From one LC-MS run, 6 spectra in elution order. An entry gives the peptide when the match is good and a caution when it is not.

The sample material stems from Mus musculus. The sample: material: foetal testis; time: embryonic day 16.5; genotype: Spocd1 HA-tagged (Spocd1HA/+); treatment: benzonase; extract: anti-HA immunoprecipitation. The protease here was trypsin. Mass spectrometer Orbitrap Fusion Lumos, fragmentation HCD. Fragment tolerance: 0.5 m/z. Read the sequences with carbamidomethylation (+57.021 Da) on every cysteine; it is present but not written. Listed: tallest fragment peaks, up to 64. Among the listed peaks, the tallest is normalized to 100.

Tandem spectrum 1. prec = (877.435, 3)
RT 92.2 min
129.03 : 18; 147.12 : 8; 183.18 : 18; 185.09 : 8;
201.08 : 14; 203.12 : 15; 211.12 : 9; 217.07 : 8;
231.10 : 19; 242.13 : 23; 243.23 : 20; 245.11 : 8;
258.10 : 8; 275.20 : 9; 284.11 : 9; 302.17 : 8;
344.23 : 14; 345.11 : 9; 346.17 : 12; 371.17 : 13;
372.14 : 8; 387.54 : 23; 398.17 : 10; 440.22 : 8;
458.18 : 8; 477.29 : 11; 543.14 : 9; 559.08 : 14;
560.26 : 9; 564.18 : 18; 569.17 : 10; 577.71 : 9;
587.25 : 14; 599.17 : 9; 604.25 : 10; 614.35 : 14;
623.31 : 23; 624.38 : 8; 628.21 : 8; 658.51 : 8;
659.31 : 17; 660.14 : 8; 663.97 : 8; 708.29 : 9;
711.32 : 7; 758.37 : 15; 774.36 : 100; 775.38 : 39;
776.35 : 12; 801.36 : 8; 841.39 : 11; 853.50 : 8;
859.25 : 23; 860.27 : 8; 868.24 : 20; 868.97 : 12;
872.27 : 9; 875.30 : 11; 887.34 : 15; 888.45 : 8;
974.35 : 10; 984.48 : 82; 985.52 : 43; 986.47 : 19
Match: GALESEKSGPCEVAETPLPLSMAGAK via the M+1 peak
Chance of being right: 99%
Also possible: none
Protein match: Remodeling and spacing factor 1 (Rsf1, E9PWW9)
Observed mass: 2629.283 Da (M+1 peak)
Interpreted peaks:
129.03 : 18 <b(2)>; 147.12 : 8 <y(1)>; 183.18 : 18 <?>; 185.09 : 8 <?>;
201.08 : 14 <y(2)-NH3>; 203.12 : 15 <?>; 211.12 : 9 <?>; 217.07 : 8 <?>;
231.10 : 19 <?>; 242.13 : 23 <b(3)>; 243.23 : 20 <?>; 245.11 : 8 <?>;
258.10 : 8 <y(3)-NH3>; 275.20 : 9 <y(3)>; 284.11 : 9 <?>; 302.17 : 8 <?>;
344.23 : 14 <?>; 345.11 : 9 <?>; 346.17 : 12 <y(4)>; 371.17 : 13 <b(4)>;
372.14 : 8 <?>; 387.54 : 23 <?>; 398.17 : 10 <?>; 440.22 : 8 <?>;
458.18 : 8 <b(5)>; 477.29 : 11 <y(5)>; 543.14 : 9 <?>; 559.08 : 14 <?>;
560.26 : 9 <?>; 564.18 : 18 <y(6)>; 569.17 : 10 <b(6)-H2O>; 577.71 : 9 <?>;
587.25 : 14 <b(6)>; 599.17 : 9 <?>; 604.25 : 10 <?>; 614.35 : 14 <?>;
623.31 : 23 <b(12)^2>; 624.38 : 8 <?>; 628.21 : 8 <?>; 658.51 : 8 <?>;
659.31 : 17 <y(7)-H2O>; 660.14 : 8 <y(7)-H2O+i>; 663.97 : 8 <?>; 708.29 : 9 <b(14)^2>;
711.32 : 7 <?>; 758.37 : 15 <?>; 774.36 : 100 <y(8)>; 775.38 : 39 <y(8)+i>;
776.35 : 12 <?>; 801.36 : 8 <?>; 841.39 : 11 <b(9)-H2O>; 853.50 : 8 <?>;
859.25 : 23 <?>; 860.27 : 8 <?>; 868.24 : 20 <?>; 868.97 : 12 <?>;
872.27 : 9 <?>; 875.30 : 11 <?>; 887.34 : 15 <y(9)>; 888.45 : 8 <y(9)+i>;
974.35 : 10 <?>; 984.48 : 82 <y(10)>; 985.52 : 43 <y(10)+i>; 986.47 : 19 <?>

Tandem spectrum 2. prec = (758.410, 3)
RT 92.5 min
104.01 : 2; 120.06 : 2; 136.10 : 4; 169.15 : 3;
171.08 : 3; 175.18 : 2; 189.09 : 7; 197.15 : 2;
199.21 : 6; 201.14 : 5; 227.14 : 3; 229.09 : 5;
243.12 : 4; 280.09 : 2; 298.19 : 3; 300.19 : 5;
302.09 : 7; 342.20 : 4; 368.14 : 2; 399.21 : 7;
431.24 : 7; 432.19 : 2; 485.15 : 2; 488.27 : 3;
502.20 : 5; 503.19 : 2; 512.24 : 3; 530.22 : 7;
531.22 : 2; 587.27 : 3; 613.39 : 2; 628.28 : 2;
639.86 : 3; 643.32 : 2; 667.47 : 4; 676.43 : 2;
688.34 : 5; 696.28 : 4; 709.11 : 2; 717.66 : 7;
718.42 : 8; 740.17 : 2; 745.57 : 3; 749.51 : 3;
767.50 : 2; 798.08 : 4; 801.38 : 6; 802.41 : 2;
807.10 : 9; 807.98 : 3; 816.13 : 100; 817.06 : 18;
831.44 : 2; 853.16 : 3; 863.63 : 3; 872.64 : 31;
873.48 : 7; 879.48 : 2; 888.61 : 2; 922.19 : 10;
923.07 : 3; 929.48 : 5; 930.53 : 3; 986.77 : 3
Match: MGLEVIPVTSTTN(+0.98)KITVQQGR
Chance of being right: 90%
Also possible: none
Protein match: Pre-mRNA 3'-end-processing factor FIP1 (Fip1l1, Q9D824)
Observed mass: 2272.208 Da
Interpreted peaks:
104.01 : 2 <?>; 120.06 : 2 <?>; 136.10 : 4 <?>; 169.15 : 3 <?>;
171.08 : 3 <?>; 175.18 : 2 <y(1)>; 189.09 : 7 <b(2)>; 197.15 : 2 <?>;
199.21 : 6 <?>; 201.14 : 5 <?>; 227.14 : 3 <?>; 229.09 : 5 <?>;
243.12 : 4 <?>; 280.09 : 2 <?>; 298.19 : 3 <?>; 300.19 : 5 <?>;
302.09 : 7 <b(3)>; 342.20 : 4 <y(3)-H2O>; 368.14 : 2 <?>; 399.21 : 7 <?>;
431.24 : 7 <b(4)>; 432.19 : 2 <b(4)+i>; 485.15 : 2 <?>; 488.27 : 3 <y(4)>;
502.20 : 5 <?>; 503.19 : 2 <?>; 512.24 : 3 <?>; 530.22 : 7 <b(5)>;
531.22 : 2 <b(5)+i>; 587.27 : 3 <y(5)>; 613.39 : 2 <?>; 628.28 : 2 <?>;
639.86 : 3 <?>; 643.32 : 2 <b(6)>; 667.47 : 4 <y(12)^2>; 676.43 : 2 <?>;
688.34 : 5 <y(6)>; 696.28 : 4 <?>; 709.11 : 2 <?>; 717.66 : 7 <?>;
718.42 : 8 <?>; 740.17 : 2 <?>; 745.57 : 3 <?>; 749.51 : 3 <?>;
767.50 : 2 <y(14)^2>; 798.08 : 4 <?>; 801.38 : 6 <y(7)>; 802.41 : 2 <y(7)+i>;
807.10 : 9 <y(15)-H2O^2>; 807.98 : 3 <?>; 816.13 : 100 <y(15)^2>; 817.06 : 18 <?>;
831.44 : 2 <?>; 853.16 : 3 <?>; 863.63 : 3 <?>; 872.64 : 31 <y(16)^2>;
873.48 : 7 <?>; 879.48 : 2 <?>; 888.61 : 2 <?>; 922.19 : 10 <y(17)^2>;
923.07 : 3 <?>; 929.48 : 5 <y(8)>; 930.53 : 3 <y(8)+i>; 986.77 : 3 <?>

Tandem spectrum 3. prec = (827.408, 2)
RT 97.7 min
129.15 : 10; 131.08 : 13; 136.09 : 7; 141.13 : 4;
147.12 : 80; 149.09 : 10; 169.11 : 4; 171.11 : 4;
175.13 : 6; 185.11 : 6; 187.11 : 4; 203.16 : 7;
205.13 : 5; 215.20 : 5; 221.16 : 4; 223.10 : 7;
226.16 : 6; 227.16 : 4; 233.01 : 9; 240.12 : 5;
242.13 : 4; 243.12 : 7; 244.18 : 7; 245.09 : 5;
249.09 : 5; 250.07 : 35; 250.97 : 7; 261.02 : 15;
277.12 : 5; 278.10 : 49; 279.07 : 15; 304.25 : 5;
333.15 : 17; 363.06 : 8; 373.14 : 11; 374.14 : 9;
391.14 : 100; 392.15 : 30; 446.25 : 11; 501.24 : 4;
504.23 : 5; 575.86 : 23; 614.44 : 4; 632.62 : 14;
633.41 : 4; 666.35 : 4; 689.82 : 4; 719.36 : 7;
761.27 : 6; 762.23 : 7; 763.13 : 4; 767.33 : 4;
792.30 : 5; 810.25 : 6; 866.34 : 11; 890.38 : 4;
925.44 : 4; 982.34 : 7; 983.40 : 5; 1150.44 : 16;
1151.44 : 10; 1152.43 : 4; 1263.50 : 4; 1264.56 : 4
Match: NYLLPAGYSLEEQ(+0.98)R
Chance of being right: 98%
Also possible: none
Observed mass: 1652.801 Da
Interpreted peaks:
129.15 : 10 <?>; 131.08 : 13 <?>; 136.09 : 7 <Y immonium>; 141.13 : 4 <?>;
147.12 : 80 <?>; 149.09 : 10 <?>; 169.11 : 4 <?>; 171.11 : 4 <?>;
175.13 : 6 <y(1)>; 185.11 : 6 <?>; 187.11 : 4 <?>; 203.16 : 7 <?>;
205.13 : 5 <?>; 215.20 : 5 <?>; 221.16 : 4 <?>; 223.10 : 7 <?>;
226.16 : 6 <?>; 227.16 : 4 <?>; 233.01 : 9 <?>; 240.12 : 5 <?>;
242.13 : 4 <?>; 243.12 : 7 <?>; 244.18 : 7 <?>; 245.09 : 5 <?>;
249.09 : 5 <?>; 250.07 : 35 <a(2)>; 250.97 : 7 <?>; 261.02 : 15 <b(2)-NH3>;
277.12 : 5 <?>; 278.10 : 49 <b(2)>; 279.07 : 15 <?>; 304.25 : 5 <?>;
333.15 : 17 <?>; 363.06 : 8 <a(3)>; 373.14 : 11 <b(3)-H2O>; 374.14 : 9 <?>;
391.14 : 100 <b(3)>; 392.15 : 30 <b(3)+i>; 446.25 : 11 <?>; 501.24 : 4 <?>;
504.23 : 5 <b(4)>; 575.86 : 23 <y(10)^2>; 614.44 : 4 <?>; 632.62 : 14 <y(11)^2>;
633.41 : 4 <?>; 666.35 : 4 <?>; 689.82 : 4 <?>; 719.36 : 7 <?>;
761.27 : 6 <?>; 762.23 : 7 <y(6)>; 763.13 : 4 <y(6)+i>; 767.33 : 4 <?>;
792.30 : 5 <?>; 810.25 : 6 <?>; 866.34 : 11 <?>; 890.38 : 4 <?>;
925.44 : 4 <y(7)>; 982.34 : 7 <y(8)>; 983.40 : 5 <y(8)+i>; 1150.44 : 16 <y(10)>;
1151.44 : 10 <y(10)+i>; 1152.43 : 4 <?>; 1263.50 : 4 <y(11)>; 1264.56 : 4 <y(11)+i>

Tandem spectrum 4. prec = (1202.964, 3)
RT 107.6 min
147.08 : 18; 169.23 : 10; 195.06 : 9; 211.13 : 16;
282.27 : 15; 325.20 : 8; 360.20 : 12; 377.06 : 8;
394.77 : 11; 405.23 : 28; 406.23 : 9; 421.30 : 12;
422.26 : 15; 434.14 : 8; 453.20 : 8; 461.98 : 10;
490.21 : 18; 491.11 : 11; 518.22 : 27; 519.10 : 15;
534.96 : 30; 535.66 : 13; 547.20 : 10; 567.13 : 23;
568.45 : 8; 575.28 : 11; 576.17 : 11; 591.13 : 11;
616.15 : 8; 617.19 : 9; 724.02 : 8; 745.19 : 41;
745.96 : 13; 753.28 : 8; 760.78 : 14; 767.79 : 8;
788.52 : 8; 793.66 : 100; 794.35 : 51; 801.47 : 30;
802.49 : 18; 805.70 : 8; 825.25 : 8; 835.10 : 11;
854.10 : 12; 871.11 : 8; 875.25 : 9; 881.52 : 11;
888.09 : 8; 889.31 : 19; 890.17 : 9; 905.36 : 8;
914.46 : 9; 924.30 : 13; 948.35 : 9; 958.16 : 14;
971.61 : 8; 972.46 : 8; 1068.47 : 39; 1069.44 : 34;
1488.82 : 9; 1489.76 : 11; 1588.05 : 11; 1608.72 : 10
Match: APLLGDGPR(+28.03)APFNQEGQSTGPPPLIPGLGQQGAQGR
Chance of being right: 35%
Also possible: none of these (confidence 65%)
Observed mass: 3605.870 Da
Interpreted peaks:
147.08 : 18 <?>; 169.23 : 10 <b(2)>; 195.06 : 9 <?>; 211.13 : 16 <?>;
282.27 : 15 <b(3)>; 325.20 : 8 <?>; 360.20 : 12 <y(3)>; 377.06 : 8 <b(4)-H2O>;
394.77 : 11 <?>; 405.23 : 28 <?>; 406.23 : 9 <?>; 421.30 : 12 <?>;
422.26 : 15 <?>; 434.14 : 8 <b(5)-H2O>; 453.20 : 8 <b(9)^2>; 461.98 : 10 <?>;
490.21 : 18 <?>; 491.11 : 11 <?>; 518.22 : 27 <?>; 519.10 : 15 <?>;
534.96 : 30 <y(11)^2>; 535.66 : 13 <?>; 547.20 : 10 <?>; 567.13 : 23 <b(6)>;
568.45 : 8 <?>; 575.28 : 11 <?>; 576.17 : 11 <?>; 591.13 : 11 <?>;
616.15 : 8 <y(6)>; 617.19 : 9 <?>; 724.02 : 8 <?>; 745.19 : 41 <y(15)^2>;
745.96 : 13 <?>; 753.28 : 8 <?>; 760.78 : 14 <?>; 767.79 : 8 <?>;
788.52 : 8 <?>; 793.66 : 100 <y(16)^2>; 794.35 : 51 <?>; 801.47 : 30 <y(8)>;
802.49 : 18 <y(8)+i>; 805.70 : 8 <?>; 825.25 : 8 <b(16)^2>; 835.10 : 11 <?>;
854.10 : 12 <?>; 871.11 : 8 <?>; 875.25 : 9 <?>; 881.52 : 11 <?>;
888.09 : 8 <?>; 889.31 : 19 <b(17)^2>; 890.17 : 9 <?>; 905.36 : 8 <b(9)>;
914.46 : 9 <y(9)>; 924.30 : 13 <?>; 948.35 : 9 <?>; 958.16 : 14 <?>;
971.61 : 8 <?>; 972.46 : 8 <?>; 1068.47 : 39 <y(11)>; 1069.44 : 34 <y(11)+i>;
1488.82 : 9 <y(15)>; 1489.76 : 11 <?>; 1588.05 : 11 <?>; 1608.72 : 10 <?>

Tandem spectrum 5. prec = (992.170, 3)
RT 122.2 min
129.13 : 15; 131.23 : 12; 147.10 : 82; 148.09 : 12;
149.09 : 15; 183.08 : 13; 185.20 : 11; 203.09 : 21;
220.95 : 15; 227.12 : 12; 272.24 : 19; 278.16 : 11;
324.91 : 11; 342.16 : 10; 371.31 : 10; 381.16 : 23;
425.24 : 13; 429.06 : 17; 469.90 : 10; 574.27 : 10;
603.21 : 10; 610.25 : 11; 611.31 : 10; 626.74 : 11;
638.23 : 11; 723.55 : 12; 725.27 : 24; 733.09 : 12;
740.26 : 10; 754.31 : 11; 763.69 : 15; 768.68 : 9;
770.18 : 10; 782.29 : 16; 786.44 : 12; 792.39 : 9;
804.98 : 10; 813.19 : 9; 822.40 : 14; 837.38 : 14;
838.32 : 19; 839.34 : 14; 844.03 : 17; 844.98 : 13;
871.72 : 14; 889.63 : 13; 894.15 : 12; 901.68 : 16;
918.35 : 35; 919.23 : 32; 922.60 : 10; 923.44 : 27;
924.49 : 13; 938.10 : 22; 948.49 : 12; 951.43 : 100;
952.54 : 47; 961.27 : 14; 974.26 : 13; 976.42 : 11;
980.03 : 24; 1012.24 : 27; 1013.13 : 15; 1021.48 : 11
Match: DRPAAVDLLPPM(+15.99)SPLTFDPVSEEVYAK via the M+1 peak
Chance of being right: 80%
Also possible: none of these (confidence 20%)
Observed mass: 2973.488 Da (M+1 peak)
Interpreted peaks:
129.13 : 15 <?>; 131.23 : 12 <?>; 147.10 : 82 <y(1)>; 148.09 : 12 <?>;
149.09 : 15 <?>; 183.08 : 13 <?>; 185.20 : 11 <b(3)^2>; 203.09 : 21 <?>;
220.95 : 15 <?>; 227.12 : 12 <?>; 272.24 : 19 <?>; 278.16 : 11 <?>;
324.91 : 11 <?>; 342.16 : 10 <?>; 371.31 : 10 <?>; 381.16 : 23 <y(3)>;
425.24 : 13 <?>; 429.06 : 17 <?>; 469.90 : 10 <?>; 574.27 : 10 <?>;
603.21 : 10 <?>; 610.25 : 11 <b(6)>; 611.31 : 10 <?>; 626.74 : 11 <?>;
638.23 : 11 <?>; 723.55 : 12 <?>; 725.27 : 24 <b(7)>; 733.09 : 12 <?>;
740.26 : 10 <?>; 754.31 : 11 <?>; 763.69 : 15 <?>; 768.68 : 9 <?>;
770.18 : 10 <?>; 782.29 : 16 <?>; 786.44 : 12 <?>; 792.39 : 9 <?>;
804.98 : 10 <?>; 813.19 : 9 <?>; 822.40 : 14 <?>; 837.38 : 14 <?>;
838.32 : 19 <b(8)>; 839.34 : 14 <?>; 844.03 : 17 <?>; 844.98 : 13 <?>;
871.72 : 14 <?>; 889.63 : 13 <?>; 894.15 : 12 <?>; 901.68 : 16 <?>;
918.35 : 35 <?>; 919.23 : 32 <?>; 922.60 : 10 <?>; 923.44 : 27 <a(9)>;
924.49 : 13 <?>; 938.10 : 22 <?>; 948.49 : 12 <?>; 951.43 : 100 <b(9)>;
952.54 : 47 <b(9)+i>; 961.27 : 14 <?>; 974.26 : 13 <?>; 976.42 : 11 <?>;
980.03 : 24 <?>; 1012.24 : 27 <y(18)^2>; 1013.13 : 15 <?>; 1021.48 : 11 <y(9)>

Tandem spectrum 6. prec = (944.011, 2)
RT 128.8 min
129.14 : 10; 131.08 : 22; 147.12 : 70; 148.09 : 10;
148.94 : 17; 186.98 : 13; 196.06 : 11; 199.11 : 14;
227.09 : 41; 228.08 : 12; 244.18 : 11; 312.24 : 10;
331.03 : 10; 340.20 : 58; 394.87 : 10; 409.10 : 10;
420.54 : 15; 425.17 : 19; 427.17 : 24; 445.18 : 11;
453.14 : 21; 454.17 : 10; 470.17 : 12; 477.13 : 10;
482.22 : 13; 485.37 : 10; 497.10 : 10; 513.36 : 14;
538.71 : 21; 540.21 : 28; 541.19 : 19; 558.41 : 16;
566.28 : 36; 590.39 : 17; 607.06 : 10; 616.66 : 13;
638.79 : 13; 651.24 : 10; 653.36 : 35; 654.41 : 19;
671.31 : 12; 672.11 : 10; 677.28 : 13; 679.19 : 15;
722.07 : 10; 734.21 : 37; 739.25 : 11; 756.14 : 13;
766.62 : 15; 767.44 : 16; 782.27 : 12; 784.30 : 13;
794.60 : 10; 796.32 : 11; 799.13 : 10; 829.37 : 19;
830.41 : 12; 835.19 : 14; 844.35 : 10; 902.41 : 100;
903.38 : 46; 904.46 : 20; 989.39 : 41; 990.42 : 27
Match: SMPELLLLSPAGSGLCLK via the M+1 peak
Chance of being right: 99%
Also possible: none
Protein match: Zinc finger protein 318 (Znf318, Q99PP2)
Observed mass: 1886.007 Da (M+1 peak)
Interpreted peaks:
129.14 : 10 <y(1)-H2O>; 131.08 : 22 <?>; 147.12 : 70 <y(1)>; 148.09 : 10 <?>;
148.94 : 17 <?>; 186.98 : 13 <?>; 196.06 : 11 <?>; 199.11 : 14 <?>;
227.09 : 41 <?>; 228.08 : 12 <?>; 244.18 : 11 <?>; 312.24 : 10 <?>;
331.03 : 10 <?>; 340.20 : 58 <?>; 394.87 : 10 <?>; 409.10 : 10 <?>;
420.54 : 15 <?>; 425.17 : 19 <?>; 427.17 : 24 <b(4)-H2O>; 445.18 : 11 <b(4)>;
453.14 : 21 <?>; 454.17 : 10 <?>; 470.17 : 12 <?>; 477.13 : 10 <?>;
482.22 : 13 <?>; 485.37 : 10 <?>; 497.10 : 10 <?>; 513.36 : 14 <?>;
538.71 : 21 <?>; 540.21 : 28 <b(5)-H2O>; 541.19 : 19 <?>; 558.41 : 16 <b(5)>;
566.28 : 36 <?>; 590.39 : 17 <y(5)>; 607.06 : 10 <?>; 616.66 : 13 <?>;
638.79 : 13 <?>; 651.24 : 10 <?>; 653.36 : 35 <b(6)-H2O>; 654.41 : 19 <b(6)-H2O+i>;
671.31 : 12 <b(6)>; 672.11 : 10 <?>; 677.28 : 13 <y(6)>; 679.19 : 15 <?>;
722.07 : 10 <?>; 734.21 : 37 <y(7)>; 739.25 : 11 <?>; 756.14 : 13 <?>;
766.62 : 15 <?>; 767.44 : 16 <?>; 782.27 : 12 <?>; 784.30 : 13 <b(7)>;
794.60 : 10 <?>; 796.32 : 11 <?>; 799.13 : 10 <?>; 829.37 : 19 <?>;
830.41 : 12 <?>; 835.19 : 14 <?>; 844.35 : 10 <?>; 902.41 : 100 <y(9)>;
903.38 : 46 <y(9)+i>; 904.46 : 20 <?>; 989.39 : 41 <y(10)>; 990.42 : 27 <y(10)+i>